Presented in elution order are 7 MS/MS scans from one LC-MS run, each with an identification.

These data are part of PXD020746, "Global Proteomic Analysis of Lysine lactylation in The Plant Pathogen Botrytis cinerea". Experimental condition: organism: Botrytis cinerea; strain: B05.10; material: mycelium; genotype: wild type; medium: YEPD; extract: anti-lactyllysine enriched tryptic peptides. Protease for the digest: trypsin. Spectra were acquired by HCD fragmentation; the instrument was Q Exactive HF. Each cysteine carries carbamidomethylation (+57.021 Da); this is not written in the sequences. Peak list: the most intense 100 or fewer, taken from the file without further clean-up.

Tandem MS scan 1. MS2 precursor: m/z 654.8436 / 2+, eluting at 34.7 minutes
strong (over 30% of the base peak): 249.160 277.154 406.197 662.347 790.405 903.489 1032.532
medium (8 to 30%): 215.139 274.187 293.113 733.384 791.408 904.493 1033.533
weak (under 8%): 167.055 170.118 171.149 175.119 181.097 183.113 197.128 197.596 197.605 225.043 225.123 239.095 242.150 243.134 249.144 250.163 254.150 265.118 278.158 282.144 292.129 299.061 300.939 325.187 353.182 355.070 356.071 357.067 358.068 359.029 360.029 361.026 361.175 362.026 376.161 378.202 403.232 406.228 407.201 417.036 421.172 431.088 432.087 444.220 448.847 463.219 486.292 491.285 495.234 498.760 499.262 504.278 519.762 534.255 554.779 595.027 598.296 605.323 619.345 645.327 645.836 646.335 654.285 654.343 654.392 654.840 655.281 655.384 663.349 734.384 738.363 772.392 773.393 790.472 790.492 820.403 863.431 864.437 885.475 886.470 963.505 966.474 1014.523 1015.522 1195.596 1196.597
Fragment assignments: y1 175.119 | int(EI-CO) 215.139 | int(EI-H2O) 225.123 | int(IGA) 242.150 | int(EI) 243.134 | a2 249.160 | a2+i 250.163 | int(YE-CO) 265.118 | y2 274.187 | b2 277.154 | b2+i 278.158 | int(YE) 293.113 | a3 378.202 | y3 403.232 | b3 406.197 | b3+i 407.201 | int(YEIG) 463.219 | y4 504.278 | y11(2+) 598.296 | y5 605.323 | precursor-H2O(2+) 645.836 | precursor-NH3(2+) 646.335 | precursor(2+) 654.840 | y6 662.347 | y6+i 663.349 | y7 733.384 | y7+i 734.384 | y8-H2O 772.392 | y8-H2O+i 773.393 | y8 790.405 | y8+i 791.408 | y9-H2O 885.475 | y9-NH3 886.470 | y9 903.489 | y9+i 904.493 | y10-H2O 1014.523 | y10-H2O+i 1015.522 | y10 1032.532 | y10+i 1033.533 | y11 1195.596 | y11+i 1196.597
Peptide call: LYEIGAGTTEVR - 0.99
Formula: C57H93N15O20
Calculated mass: 1307.6721 Da
Bond coverage: 11 of 11
Stretches of unproven order: none

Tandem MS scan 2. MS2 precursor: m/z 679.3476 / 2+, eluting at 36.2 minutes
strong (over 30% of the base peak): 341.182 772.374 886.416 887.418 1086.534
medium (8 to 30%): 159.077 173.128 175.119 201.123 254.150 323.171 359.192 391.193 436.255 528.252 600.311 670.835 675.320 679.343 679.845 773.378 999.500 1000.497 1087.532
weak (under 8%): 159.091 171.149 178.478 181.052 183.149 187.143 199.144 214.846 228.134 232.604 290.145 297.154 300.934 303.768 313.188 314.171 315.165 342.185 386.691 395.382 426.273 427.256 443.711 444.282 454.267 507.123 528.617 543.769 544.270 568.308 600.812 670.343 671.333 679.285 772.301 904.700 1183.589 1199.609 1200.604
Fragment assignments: b2 159.077 | int(LS-CO) 173.128 | y1 175.119 | int(LS) 201.123 | int(IN) 228.134 | b3-H2O 254.150 | y2 290.145 | int(SIN-H2O) 297.154 | int(SIN) 315.165 | b4-H2O 341.182 | b4-H2O+i 342.185 | b4 359.192 | y6(2+) 386.691 | y3 391.193 | y7(2+) 443.711 | b5-H2O 454.267 | y4 528.252 | y9(2+) 543.769 | y9(2+)+i 544.270 | b6-H2O 568.308 | y10(2+) 600.311 | y10(2+)+i 600.812 | precursor-H2O(2+) 670.343 | precursor-NH3(2+) 670.835 | precursor-NH3(2+)+i 671.333 | y5 675.320 | precursor(2+) 679.343 | precursor(2+)+i 679.845 | y6 772.374 | y6+i 773.378 | y7 886.416 | y7+i 887.418 | y8 999.500 | y8+i 1000.497 | y9 1086.534 | y9+i 1087.532 | y10 1199.609 | y10+i 1200.604
Peptide call: GTLSINPFHTDR - 0.99
Formula: C59H92N18O19
Calculated mass: 1356.6786 Da
Bond coverage: 10 of 11
Stretches of unproven order: G1-T2

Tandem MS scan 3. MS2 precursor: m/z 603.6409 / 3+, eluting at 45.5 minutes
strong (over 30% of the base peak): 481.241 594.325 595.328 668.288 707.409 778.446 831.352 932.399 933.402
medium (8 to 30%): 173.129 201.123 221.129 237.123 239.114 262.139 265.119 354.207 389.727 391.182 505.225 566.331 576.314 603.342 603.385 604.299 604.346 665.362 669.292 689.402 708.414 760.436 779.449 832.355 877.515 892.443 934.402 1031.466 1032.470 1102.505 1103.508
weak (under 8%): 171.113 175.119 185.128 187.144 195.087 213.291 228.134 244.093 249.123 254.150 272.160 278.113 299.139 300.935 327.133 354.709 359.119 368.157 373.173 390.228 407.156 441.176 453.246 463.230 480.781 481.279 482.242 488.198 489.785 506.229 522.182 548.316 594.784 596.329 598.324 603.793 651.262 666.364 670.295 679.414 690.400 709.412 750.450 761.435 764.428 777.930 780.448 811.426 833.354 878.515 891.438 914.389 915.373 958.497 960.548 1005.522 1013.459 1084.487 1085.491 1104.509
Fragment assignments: int(AV) 171.113 | int(VT-CO) 173.129 | int(IA) 185.128 | int(VT) 201.123 | int(TY-CO) 237.123 | b2 239.114 | int(NE) 244.093 | int(AVT-H2O) 254.150 | y2 262.139 | int(TY) 265.119 | int(AVT) 272.160 | int(YN) 278.113 | int(YY-CO) 299.139 | int(YY) 327.133 | b6(2+) 354.207 | b6(2+)+i 354.709 | int(NED) 359.119 | b3 368.157 | y3-H2O 373.173 | b7(2+) 389.727 | b7(2+)+i 390.228 | y3 391.182 | int(YNE) 407.156 | int(YYN) 441.176 | a4 453.246 | b4-H2O 463.230 | b9-H2O(2+) 480.781 | b4 481.241 | b9-H2O(2+)+i 481.279 | b4+i 482.242 | y4-NH3 488.198 | b9(2+) 489.785 | y4 505.225 | y4+i 506.229 | int(YNED) 522.182 | a5 566.331 | b5-H2O 576.314 | b5 594.325 | b5+i 595.328 | b5+2i 596.329 | y5-NH3 651.262 | y5 668.288 | y5+i 669.292 | y5+2i 670.295 | a6 679.414 | b6-H2O 689.402 | b6-H2O+i 690.400 | b6 707.409 | b6+i 708.414 | b6+2i 709.412 | a7 750.450 | b7-H2O 760.436 | b7-H2O+i 761.435 | b7 778.446 | b7+i 779.449 | b7+2i 780.448 | y6 831.352 | y6+i 832.355 | y6+2i 833.354 | b8 877.515 | b8+i 878.515 | y7-H2O 914.389 | y7-NH3 915.373 | y7 932.399 | y7+i 933.402 | y7+2i 934.402 | b9-H2O 960.548 | y8-H2O 1013.459 | y8 1031.466 | y8+i 1032.470 | y9-H2O 1084.487 | y9-H2O+i 1085.491 | y9 1102.505 | y9+i 1103.508 | y9+2i 1104.509
Peptide call: HTELLIAVTYYNEDK - 0.99
Formula: C82H125N19O27
Calculated mass: 1807.8992 Da
Bond coverage: 12 of 14
Stretches of unproven order: H1-T2, D14-K15

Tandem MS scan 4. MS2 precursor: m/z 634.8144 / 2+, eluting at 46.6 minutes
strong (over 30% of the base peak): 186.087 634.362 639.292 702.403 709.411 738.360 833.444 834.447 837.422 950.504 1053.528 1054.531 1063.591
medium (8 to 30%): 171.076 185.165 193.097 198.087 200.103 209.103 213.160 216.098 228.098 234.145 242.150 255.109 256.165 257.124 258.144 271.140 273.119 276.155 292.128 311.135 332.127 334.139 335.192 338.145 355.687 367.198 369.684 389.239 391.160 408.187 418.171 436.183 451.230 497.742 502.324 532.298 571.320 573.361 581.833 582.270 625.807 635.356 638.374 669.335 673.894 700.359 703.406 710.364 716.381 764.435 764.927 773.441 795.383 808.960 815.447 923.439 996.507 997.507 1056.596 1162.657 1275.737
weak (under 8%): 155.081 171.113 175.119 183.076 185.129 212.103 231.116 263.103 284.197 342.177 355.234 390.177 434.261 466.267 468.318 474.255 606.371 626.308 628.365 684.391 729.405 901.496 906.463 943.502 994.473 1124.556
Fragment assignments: int(GAG) 186.087 | b3-H2O 198.087 | b3 216.098 | b4-H2O 255.109 | y2-H2O 258.144 | b4 273.119 | y2 276.155 | int(AGY) 292.128 | int(MEA) 332.127 | y3 389.239 | a5 408.187 | b5-H2O 418.171 | b5 436.183 | y4 502.324 | y5 573.361 | precursor-H2O(2+) 625.807 | precursor-H2O(2+)+i 626.308 | y6-H2O 684.391 | y6 702.403 | y6+i 703.406 | y7 833.444 | y7+i 834.447 | y8 996.507 | y8+i 997.507 | y9 1053.528 | y9+i 1054.531 | y10 1124.556
Peptide call: SGAGYMEALLEK - 0.99
Formula: C55H89N13O19S
Calculated mass: 1267.6118 Da
Bond coverage: 9 of 11
Stretches of unproven order: S1-G2, E11-K12
Another precursor seems to contribute: AHELMGVGQAQAALVLLHEHVTSK [z=4] - b2 209.103 | y2 234.145 | y3 335.192 | b3 338.145 | y4 434.261 | b4 451.230 | y5 571.320 | b5 582.270 | b6 639.292 | y6 700.359 | b7 738.360 | b8 795.383 | y7 837.422 | b9 923.439 | y8 950.504 | b10 994.473 | y9 1063.591 | y10 1162.657 | y11 1275.737

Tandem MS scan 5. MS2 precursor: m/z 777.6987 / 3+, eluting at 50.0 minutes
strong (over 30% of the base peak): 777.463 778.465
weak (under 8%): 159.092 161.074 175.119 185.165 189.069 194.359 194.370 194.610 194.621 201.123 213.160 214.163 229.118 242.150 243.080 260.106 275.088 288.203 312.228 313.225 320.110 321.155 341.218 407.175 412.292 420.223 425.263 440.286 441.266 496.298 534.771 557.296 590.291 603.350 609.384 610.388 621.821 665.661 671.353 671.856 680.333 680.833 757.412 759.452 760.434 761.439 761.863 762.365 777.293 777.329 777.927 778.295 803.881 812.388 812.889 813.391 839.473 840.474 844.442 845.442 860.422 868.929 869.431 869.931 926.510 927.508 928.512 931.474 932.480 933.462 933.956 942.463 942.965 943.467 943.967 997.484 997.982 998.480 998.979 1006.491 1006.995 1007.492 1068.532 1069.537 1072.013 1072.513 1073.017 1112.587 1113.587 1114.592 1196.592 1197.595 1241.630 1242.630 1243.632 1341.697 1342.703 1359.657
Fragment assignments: a2 161.074 | y1 175.119 | b2 189.069 | y2 288.203 | b3 320.110 | int(MQF) 407.175 | y3 425.263 | y9(2+) 534.771 | y10-NH3(2+) 590.291 | y11(2+) 680.333 | y11(2+)+i 680.833 | y6 757.412 | y12(2+) 761.863 | y12(2+)+i 762.365 | y13-NH3(2+) 803.881 | y13(2+) 812.388 | y13(2+)+i 812.889 | y13(2+)+2i 813.391 | y7 844.442 | y7+i 845.442 | y14-NH3(2+) 860.422 | y14(2+) 868.929 | y14(2+)+i 869.431 | y14(2+)+2i 869.931 | y8 931.474 | y8+i 932.480 | y15-H2O(2+) 933.462 | y15-H2O(2+)+i 933.956 | y15(2+) 942.463 | y15(2+)+i 942.965 | y15(2+)+2i 943.467 | y15(2+)+3i 943.967 | y16-H2O(2+) 997.484 | y16-NH3(2+) 997.982 | y16-NH3(2+)+i 998.480 | y16-NH3(2+)+2i 998.979 | y16(2+) 1006.491 | y16(2+)+i 1006.995 | y16(2+)+2i 1007.492 | y9 1068.532 | y9+i 1069.537 | y17(2+) 1072.013 | y17(2+)+i 1072.513 | y17(2+)+2i 1073.017 | y10 1196.592 | y10+i 1197.595 | y11 1359.657
Peptide call: GMMQFLTYYQHSSGQFHLR - 0.99
Formula: C105H151N29O28S2
Calculated mass: 2330.0725 Da
Bond coverage: 15 of 18
Stretches of unproven order: G1-M2, G14-F16

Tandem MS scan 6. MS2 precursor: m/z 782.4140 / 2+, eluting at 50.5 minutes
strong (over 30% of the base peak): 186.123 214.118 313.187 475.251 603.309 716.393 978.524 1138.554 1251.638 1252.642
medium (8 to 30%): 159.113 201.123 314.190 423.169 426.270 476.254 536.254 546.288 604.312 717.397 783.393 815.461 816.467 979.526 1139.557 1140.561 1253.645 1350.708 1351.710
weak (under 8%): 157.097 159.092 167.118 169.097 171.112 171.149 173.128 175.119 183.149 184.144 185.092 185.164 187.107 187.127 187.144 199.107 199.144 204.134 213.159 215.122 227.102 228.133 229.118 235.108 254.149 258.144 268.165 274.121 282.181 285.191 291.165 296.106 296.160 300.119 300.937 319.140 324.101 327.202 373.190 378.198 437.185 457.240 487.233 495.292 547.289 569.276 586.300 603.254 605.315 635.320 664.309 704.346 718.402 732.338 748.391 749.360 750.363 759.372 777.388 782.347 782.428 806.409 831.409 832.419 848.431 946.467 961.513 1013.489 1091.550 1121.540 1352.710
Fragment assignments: int(PS-CO) 157.097 | int(AP) 169.097 | int(LG) 171.112 | int(VV-CO) 171.149 | int(PS) 185.092 | int(VL-CO) 185.164 | a2 186.123 | y2-NH3 187.107 | a2+i 187.127 | int(VV) 199.144 | y2 204.134 | int(VL) 213.159 | b2 214.118 | b2+i 215.122 | int(LC) 274.121 | a3 285.191 | y3 291.165 | int(CY-CO) 296.106 | b3-NH3 296.160 | b3 313.187 | b3+i 314.190 | int(CY) 324.101 | int(VLC) 373.190 | y4 378.198 | int(CYV) 423.169 | b4 426.270 | int(LCY) 437.185 | y5-H2O 457.240 | y5 475.251 | y5+i 476.254 | int(VLCY) 536.254 | y6 546.288 | y6+i 547.289 | b5-NH3 569.276 | b5 586.300 | y7 603.309 | y7+i 604.312 | y7+2i 605.315 | y8 716.393 | y8+i 717.397 | y8+2i 718.402 | b6-NH3 732.338 | b6 749.360 | b6+i 750.363 | y9 815.461 | y9+i 816.467 | b7-NH3 831.409 | b7-NH3+i 832.419 | b7 848.431 | b8 961.513 | y10 978.524 | y10+i 979.526 | y11 1138.554 | y11+i 1139.557 | y11+2i 1140.561 | y12 1251.638 | y12+i 1252.642 | y12+2i 1253.645 | y13 1350.708 | y13+i 1351.710 | y13+2i 1352.710
Peptide call: NVVLCYVLGAPSSGK - 0.99
Formula: C69H114N18O21S
Calculated mass: 1562.8127 Da
Bond coverage: 12 of 14
Stretches of unproven order: N1-V2, G14-K15

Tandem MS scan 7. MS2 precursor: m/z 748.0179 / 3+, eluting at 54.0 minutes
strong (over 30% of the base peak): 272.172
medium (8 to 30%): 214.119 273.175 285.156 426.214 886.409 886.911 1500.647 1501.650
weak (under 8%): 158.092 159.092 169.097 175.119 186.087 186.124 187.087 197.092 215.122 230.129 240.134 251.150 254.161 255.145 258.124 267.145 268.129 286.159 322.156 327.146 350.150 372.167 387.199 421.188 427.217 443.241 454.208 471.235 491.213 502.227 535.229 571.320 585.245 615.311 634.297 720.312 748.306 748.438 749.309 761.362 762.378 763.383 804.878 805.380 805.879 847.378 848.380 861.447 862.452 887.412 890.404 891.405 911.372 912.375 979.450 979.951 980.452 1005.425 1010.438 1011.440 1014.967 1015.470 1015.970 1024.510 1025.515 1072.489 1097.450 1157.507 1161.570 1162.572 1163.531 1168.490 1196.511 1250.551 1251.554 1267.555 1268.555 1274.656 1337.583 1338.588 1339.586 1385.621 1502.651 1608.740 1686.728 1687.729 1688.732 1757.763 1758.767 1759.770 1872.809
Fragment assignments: y1-NH3 158.092 | immonium W 159.092 | y1 175.119 | int(NA) 186.087 | a2 186.124 | b2-NH3 197.092 | b2 214.119 | b2+i 215.122 | int(AW-CO) 230.129 | int(IH) 251.150 | y2-H2O 254.161 | y2-NH3 255.145 | int(AW) 258.124 | b3-H2O 267.145 | b3-NH3 268.129 | y2 272.172 | y2+i 273.175 | b3 285.156 | b3+i 286.159 | int(WY-CO) 322.156 | int(WY) 350.150 | int(NAW) 372.167 | y3 387.199 | int(AWY) 421.188 | a4 443.241 | b4-NH3 454.208 | b4 471.235 | int(FLDD) 491.213 | y4 502.227 | int(NAWY) 535.229 | y5 615.311 | b5 634.297 | y12(2+) 761.362 | y6 762.378 | y6+i 763.383 | y13(2+) 804.878 | y13(2+)+i 805.380 | y13(2+)+2i 805.879 | y7 861.447 | y7+i 862.452 | y14(2+) 886.409 | y14(2+)+i 886.911 | y14(2+)+2i 887.412 | y15(2+) 979.450 | y15(2+)+i 979.951 | y15(2+)+2i 980.452 | y16(2+) 1014.967 | y16(2+)+i 1015.470 | y16(2+)+2i 1015.970 | y8 1024.510 | y8+i 1025.515 | y9 1161.570 | y9+i 1162.572 | y10 1274.656 | y13 1608.740
Peptide call: VNAWYSSCIHYVFLDDPR - 0.99
Formula: C103H144N26O29S
Calculated mass: 2241.0313 Da
Bond coverage: 15 of 17
Stretches of unproven order: V1-N2, S7-C8